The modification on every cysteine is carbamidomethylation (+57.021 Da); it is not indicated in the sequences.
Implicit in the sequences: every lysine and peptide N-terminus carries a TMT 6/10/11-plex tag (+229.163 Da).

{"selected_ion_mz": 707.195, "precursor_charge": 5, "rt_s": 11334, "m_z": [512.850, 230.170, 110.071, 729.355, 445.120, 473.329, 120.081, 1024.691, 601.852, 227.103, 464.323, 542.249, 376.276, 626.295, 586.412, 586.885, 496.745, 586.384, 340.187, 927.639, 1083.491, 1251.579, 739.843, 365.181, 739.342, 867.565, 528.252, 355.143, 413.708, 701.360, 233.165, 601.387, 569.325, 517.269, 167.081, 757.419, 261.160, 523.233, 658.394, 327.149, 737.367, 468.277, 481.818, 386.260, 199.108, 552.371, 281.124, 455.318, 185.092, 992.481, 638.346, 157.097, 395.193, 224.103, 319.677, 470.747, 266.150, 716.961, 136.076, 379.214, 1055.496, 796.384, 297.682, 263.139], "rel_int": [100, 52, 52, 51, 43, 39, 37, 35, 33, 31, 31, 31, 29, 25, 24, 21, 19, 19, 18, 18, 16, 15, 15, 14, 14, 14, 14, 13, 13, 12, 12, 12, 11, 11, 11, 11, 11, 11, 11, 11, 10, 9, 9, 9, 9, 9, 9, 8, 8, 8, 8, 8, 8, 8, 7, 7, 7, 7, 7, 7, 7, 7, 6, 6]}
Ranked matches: {"THTCPPCPAPELLGGPSVFLFPPKPK": 0.90}
Chemical formula: C156[13C]12H262N35[15N]3O40S2
Theoretical neutral mass: 3530.9391 Da
Share of listed intensity explained: 73%
Cleavages seen: 12 of 25
Order not shown by the fragments: T1-H2, P6-C7, P8-A9, P10-E11, L12-L20, P23-K24
Explained peaks: imm. H 110.071 | imm. F 120.081 | internal PS-CO 157.097 | internal PS-H2O 167.081 | internal PS 185.092 | internal PE-CO 199.108 | internal PE 227.103 | whole tag 230.170 | internal FL-CO 233.165 | internal FL 261.160 | internal PAP 266.150 | internal PEL 340.187 | internal CPP 355.143 | b4²⁺ 365.181 | y1 376.276 | internal PAPE 395.193 | b5²⁺ 413.708 | y2-H2O 455.318 | y4²⁺ 464.323 | b2 468.277 | y2 473.329 | y5²⁺ 512.850 | internal PPCPA 523.233 | b7²⁺ 542.249 | internal PPK 552.371 | b3 569.325 | y6²⁺ 586.384 | y6²⁺ isotope 586.885 | b9²⁺ 626.295 | a4 701.360 | b4 729.355 | b11²⁺ 739.342 | b11²⁺ isotope 739.843 | y4 927.639 | b17-H2O²⁺ 992.481 | y5 1024.691 | a7 1055.496 | b7 1083.491 | b9 1251.579

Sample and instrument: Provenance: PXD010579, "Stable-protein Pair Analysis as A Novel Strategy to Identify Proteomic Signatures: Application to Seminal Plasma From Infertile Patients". The material is from Homo sapiens. Sample details: material: seminal plasma. Proteins were digested with trypsin. Precursors were fragmented using HCD; instrument: LTQ Orbitrap Velos.